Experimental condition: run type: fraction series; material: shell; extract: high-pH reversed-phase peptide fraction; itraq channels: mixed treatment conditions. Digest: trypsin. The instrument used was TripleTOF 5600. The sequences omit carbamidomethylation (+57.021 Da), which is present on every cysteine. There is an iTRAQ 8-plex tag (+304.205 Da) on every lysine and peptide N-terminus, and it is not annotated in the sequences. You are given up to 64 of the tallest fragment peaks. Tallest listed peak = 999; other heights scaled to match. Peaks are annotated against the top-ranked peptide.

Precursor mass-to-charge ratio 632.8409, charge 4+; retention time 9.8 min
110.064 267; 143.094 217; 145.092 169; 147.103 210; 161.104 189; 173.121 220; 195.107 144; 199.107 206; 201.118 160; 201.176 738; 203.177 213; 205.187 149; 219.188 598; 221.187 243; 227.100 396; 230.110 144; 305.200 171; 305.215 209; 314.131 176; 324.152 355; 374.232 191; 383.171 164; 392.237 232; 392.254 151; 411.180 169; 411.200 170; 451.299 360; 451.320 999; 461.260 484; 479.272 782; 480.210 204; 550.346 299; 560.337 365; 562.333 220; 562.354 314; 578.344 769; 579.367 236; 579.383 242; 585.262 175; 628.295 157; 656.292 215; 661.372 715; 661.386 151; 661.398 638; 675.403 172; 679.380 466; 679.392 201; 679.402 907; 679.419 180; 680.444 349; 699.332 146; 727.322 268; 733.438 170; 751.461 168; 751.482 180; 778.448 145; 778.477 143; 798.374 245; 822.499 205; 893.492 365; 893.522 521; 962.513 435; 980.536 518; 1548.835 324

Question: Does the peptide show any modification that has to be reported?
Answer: No reportable modification.

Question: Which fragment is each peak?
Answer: y_1 +K = 451.320, y_2 +Q = 579.383, y_4 +AT = 751.461, y_5 +A = 822.499, y_6 +A = 893.522, y_13 = 1548.835, b_1 +S = 392.237, b_2 +S = 479.272, b_3 +V = 578.344, b_4 +T = 679.392, b_5 +V = 778.448, b_6 +D = 893.492, b_7 +S = 980.536, y_2-NH3 = 562.354, y_4-H2O = 733.438, b_2-H2O = 461.260, b_3-H2O = 560.337, b_4-H2O = 661.386, b_7-H2O = 962.513, a_3 = 550.346, tag ion = 305.215

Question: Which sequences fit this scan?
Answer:
1. SSVTVDSPPESSSAAAATQK (99%)